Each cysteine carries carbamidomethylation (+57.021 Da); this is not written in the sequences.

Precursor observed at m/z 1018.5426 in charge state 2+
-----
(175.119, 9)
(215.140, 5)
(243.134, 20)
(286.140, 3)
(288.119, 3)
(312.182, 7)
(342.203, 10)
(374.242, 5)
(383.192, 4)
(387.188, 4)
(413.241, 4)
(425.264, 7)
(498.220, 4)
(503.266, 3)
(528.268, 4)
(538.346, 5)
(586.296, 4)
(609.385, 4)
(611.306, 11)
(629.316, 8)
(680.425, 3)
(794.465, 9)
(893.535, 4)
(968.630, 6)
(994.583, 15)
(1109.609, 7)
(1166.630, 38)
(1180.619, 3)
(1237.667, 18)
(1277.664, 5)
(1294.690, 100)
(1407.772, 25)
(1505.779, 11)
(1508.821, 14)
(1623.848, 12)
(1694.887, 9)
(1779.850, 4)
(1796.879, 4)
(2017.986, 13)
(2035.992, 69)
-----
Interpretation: IEVADTIGAGDTVNAALLHR, very high
Calculated monoisotopic mass: 2035.0698 Da | Error: +0.4 ppm | Intensity explained: 74% | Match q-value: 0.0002 | Protein match: 2-dehydro-3-deoxygluconokinase (kdgK4, A0ABY3ZB61) | Position in protein: 244-263
Peak identities: 175.119: y1 | 215.140: a2 | 243.134: b2 | 286.140: int. VAD | 288.119: int. ADT | 312.182: y2 | 342.203: b3 | 387.188: int. VADT | 413.241: b4 | 425.264: y3 | 528.268: b5 | 538.346: y4 | 609.385: y5 | 611.306: b6-H2O | 629.316: b6 | 680.425: y6 | 794.465: y7 | 893.535: y8 | 994.583: y9 | 1109.609: y10 | 1166.630: y11 | 1237.667: y12 | 1277.664: y13-NH3 | 1294.690: y13 | 1407.772: y14 | 1508.821: y15 | 1623.848: y16 | 1694.887: y17

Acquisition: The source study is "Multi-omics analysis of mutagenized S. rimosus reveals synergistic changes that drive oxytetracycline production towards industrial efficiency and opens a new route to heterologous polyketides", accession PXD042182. The analysed material came from Streptomyces rimosus subsp. rimosus. Proteolysis: trypsin. The peptides were measured on Q Exactive HF. Processing: isotope clusters collapsed and converted to charge 1; other peaks left as measured.